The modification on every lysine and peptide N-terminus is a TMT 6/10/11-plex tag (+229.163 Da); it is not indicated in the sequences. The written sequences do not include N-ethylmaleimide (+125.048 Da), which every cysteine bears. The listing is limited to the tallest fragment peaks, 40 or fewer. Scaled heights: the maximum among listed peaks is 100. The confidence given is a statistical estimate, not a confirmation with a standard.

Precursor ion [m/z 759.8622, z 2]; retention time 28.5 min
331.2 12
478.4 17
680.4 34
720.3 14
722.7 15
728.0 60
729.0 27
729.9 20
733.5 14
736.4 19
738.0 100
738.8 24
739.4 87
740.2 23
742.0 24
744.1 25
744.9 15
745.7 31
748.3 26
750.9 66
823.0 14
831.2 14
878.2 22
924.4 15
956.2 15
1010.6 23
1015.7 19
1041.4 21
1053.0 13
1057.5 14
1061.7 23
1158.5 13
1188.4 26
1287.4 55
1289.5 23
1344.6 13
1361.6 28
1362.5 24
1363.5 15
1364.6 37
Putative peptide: TFYSCTTEGR (confident, 99%)
Mods: only the fixed ones
Elemental formula: C63[13C]4H100N15[15N]O22S
Calculated mass: 1517.7023 Da
Error: +4.9 ppm
Matched intensity: 32%
Bond coverage: 9 of 9
From protein: Fibronectin (Fn1, P11276)
Position in protein: 370-379
Residues the ladder does not order: none
Fragment matches: 331.2 [b1], 728.0 [b4], 729.0 [b4 isotope], 750.9 [prec-H2O^2+], 878.2 [y7], 956.2 [b5], 1041.4 [y8], 1057.5 [b6], 1158.5 [b7], 1188.4 [y9], 1287.4 [b8], 1344.6 [b9]

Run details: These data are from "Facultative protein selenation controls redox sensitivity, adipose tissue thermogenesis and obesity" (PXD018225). This one is from Mus musculus. The peptides result from digestion with trypsin. Spectra were acquired by CID fragmentation; the instrument was LTQ Orbitrap Velos. Low-resolution MS/MS; allow 0.5 m/z on fragment masses.